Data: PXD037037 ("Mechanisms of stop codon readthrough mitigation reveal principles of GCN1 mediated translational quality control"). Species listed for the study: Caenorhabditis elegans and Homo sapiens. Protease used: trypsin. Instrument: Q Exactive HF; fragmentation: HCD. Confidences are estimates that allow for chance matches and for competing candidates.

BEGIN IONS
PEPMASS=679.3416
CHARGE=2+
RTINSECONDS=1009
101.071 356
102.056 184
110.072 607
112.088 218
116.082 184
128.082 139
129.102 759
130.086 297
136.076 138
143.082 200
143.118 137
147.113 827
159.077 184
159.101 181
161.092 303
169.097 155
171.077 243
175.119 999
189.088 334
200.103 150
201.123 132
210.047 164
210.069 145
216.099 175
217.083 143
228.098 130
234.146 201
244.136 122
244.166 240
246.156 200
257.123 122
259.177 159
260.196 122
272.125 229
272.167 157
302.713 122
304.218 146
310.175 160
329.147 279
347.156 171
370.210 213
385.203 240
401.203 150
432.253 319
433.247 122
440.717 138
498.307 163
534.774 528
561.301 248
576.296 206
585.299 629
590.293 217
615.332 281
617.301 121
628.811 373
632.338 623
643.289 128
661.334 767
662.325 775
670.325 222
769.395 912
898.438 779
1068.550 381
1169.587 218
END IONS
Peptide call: TSTGIEHAEK(cm)AR
Posterior probability: 75%
Matched peaks:
175.12,y1
769.40,y6
898.44,y7
585.30,y10^2
632.34,y5
110.07,immonium H
534.77,y9^2
1068.55,y9
628.81,y11^2
189.09,b2
432.25,y3
161.09,a2
329.15,b4-H2O
561.30,y4
171.08,b2-H2O
385.20,y6^2
272.13,b3-H2O
670.33,precursor-H2O^2
112.09,immonium R-NH3
1169.59,y10
576.30,y10-H2O^2
246.16,y2
159.08,int TG
102.06,immonium E
347.16,b4
401.20,int TGIE
440.72,y7-H2O^2